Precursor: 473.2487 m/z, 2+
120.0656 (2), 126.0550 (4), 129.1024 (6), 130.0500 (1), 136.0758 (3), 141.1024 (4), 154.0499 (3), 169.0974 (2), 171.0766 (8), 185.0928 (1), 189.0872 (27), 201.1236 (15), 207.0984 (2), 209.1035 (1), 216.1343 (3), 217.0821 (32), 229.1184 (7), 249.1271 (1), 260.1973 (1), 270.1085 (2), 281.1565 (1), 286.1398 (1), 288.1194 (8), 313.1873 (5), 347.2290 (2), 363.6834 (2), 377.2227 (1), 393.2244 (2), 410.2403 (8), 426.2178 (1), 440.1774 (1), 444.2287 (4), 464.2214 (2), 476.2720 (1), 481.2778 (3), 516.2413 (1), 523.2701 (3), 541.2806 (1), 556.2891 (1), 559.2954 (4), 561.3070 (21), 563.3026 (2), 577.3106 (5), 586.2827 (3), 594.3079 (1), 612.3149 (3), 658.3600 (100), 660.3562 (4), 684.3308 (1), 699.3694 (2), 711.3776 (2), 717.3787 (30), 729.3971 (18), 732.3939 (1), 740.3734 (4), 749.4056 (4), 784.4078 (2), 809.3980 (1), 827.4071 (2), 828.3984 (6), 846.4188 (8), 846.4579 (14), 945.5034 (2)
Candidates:
- VEGPSESKI (0.99)
PTMs: none; Formula: C40H68N10O16; Error: +1.4 ppm; Bonds covered: 7 of 8; Species: Homo sapiens; Observed mass: 944.483 Da; Order not fixed by the main ion series: K8-I9
Marked peaks:
  717.3787 y7
  201.1236 a2
  846.4188 y8
  229.1184 b2
  660.3562 y6
  347.2290 y3
  699.3694 y7-H2O
  563.3026 y5
  286.1398 b3
  260.1973 y2
  476.2720 y4
Likely co-fragmented peptide: SEAPPSKMV [z=2] - b2 217.0821, y2 249.1271, b3 288.1194, y3 377.2227, y5 561.3070, y6 658.3600, y7 729.3971

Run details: Organism of origin: Homo sapiens. Sample details: material: primary tumor tissue (large intestine); clinical group: mucinous adenocarcinoma; extract: HLA class I peptides (W6/32 immunoprecipitation). Protease digestion: not performed. Instrument | Orbitrap Ascend.